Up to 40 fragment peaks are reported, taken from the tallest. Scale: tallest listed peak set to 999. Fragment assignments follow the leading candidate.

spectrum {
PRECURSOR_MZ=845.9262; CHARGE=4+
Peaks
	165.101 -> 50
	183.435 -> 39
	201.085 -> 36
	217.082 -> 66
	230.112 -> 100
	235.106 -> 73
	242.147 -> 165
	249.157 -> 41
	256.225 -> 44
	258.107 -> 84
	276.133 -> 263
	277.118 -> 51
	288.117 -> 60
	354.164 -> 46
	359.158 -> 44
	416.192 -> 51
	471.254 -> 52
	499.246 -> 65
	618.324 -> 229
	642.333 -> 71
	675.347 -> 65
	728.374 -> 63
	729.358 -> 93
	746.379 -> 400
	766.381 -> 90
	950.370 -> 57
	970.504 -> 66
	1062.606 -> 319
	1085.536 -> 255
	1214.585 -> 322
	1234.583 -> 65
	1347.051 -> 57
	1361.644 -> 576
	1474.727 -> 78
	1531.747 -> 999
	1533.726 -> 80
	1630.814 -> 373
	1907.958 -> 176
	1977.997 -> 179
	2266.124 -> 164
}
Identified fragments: 1531.747 (y14) | 1361.644 (y12) | 746.379 (b8) | 1630.814 (y15) | 1214.585 (y11) | 276.133 (b2) | 1085.536 (y10) | 618.324 (b6) | 1977.997 (y18) | 242.147 (int LQ) | 230.112 (int SAA) | 729.358 (b8-17) | 766.381 (y14^2) | 258.107 (int QE) | 1474.727 (b15) | 235.106 (int AY) | 642.333 (y6) | 970.504 (y9) | 217.082 (int SE) | 675.347 (b7) | 728.374 (b8-18) | 288.117 (int EAS) | 416.192 (b4-18) | 277.118 (int FE) | 201.085 (int EA)
Proposed sequence: FQSAAIGALQEASEAYLVGLFEDTNLCAIHAK (90%)
PTMs: none | Chemical formula: C151H234N38O48S | Calculated mass: 3379.6758 Da | Intensity explained: 79% | Bonds covered: 13 of 31 | Protein: Histone H3.3 (H3-3A, P84243) | Protein's organism: Homo sapiens | Neutral mass: 3379.676 Da

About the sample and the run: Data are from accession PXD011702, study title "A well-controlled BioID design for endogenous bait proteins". The sample was prepared from Homo sapiens. The study develops a BioID proximity-labelling design for endogenous p53 in which a T2A-BirA* module is knocked into the TP53 locus and a base editor converts T2A cleavage into a p53-BirA* fusion, giving isogenic control and bait populations. Endogenous-design samples are compared with forced overexpression of p53-BirA* and parental controls by label-free quantification after doxorubicin treatment, in biological triplicate. Experimental condition: strain: HCT116; material: cells; treatment: doxorubicin and biotin; dose: doxorubicin 1 µM; biotin 50 µM; time: 24 h; medium: McCoy's 5A with dialyzed FBS; extract: streptavidin enrichment of biotinylated proteins. Enzyme: trypsin. Mass spectrometer used: Q Exactive. Processing: isotope clusters collapsed and converted to charge 1; other peaks left as measured.